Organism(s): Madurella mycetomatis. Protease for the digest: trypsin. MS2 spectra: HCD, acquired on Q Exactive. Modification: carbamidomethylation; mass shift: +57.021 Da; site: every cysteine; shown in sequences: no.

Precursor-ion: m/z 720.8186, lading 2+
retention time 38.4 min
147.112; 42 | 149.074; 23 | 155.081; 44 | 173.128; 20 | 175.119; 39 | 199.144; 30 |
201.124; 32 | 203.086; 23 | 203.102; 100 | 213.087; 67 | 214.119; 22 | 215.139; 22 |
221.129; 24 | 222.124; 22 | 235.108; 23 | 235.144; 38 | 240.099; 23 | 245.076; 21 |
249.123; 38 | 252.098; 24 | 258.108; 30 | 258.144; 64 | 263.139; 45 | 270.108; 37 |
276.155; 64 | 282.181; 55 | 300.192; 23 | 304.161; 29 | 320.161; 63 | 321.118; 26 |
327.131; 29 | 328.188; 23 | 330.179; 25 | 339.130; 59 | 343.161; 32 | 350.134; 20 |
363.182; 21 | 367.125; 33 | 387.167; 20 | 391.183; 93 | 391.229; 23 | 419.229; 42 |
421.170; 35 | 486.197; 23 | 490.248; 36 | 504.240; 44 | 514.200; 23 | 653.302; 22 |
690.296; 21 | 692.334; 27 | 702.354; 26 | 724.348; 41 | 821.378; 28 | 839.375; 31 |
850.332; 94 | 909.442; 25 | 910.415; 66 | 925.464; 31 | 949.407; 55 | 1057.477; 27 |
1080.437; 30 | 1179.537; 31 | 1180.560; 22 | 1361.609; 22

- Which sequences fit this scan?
  GPDNFADAYVDEK
Chance of being right: 99%

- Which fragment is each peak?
  147.11 y1, 155.08 b2, 252.10 b3-H2O, 258.11 int ADA, 258.14 y2-H2O, 270.11 b3, 276.16 y2, 327.13 int PDN, 350.13 int DAY, 367.13 b4-NH3, 391.18 y3, 421.17 int ADAY, 490.25 y4, 724.35 y6, 839.38 y7, 910.42 y8, 1057.48 y9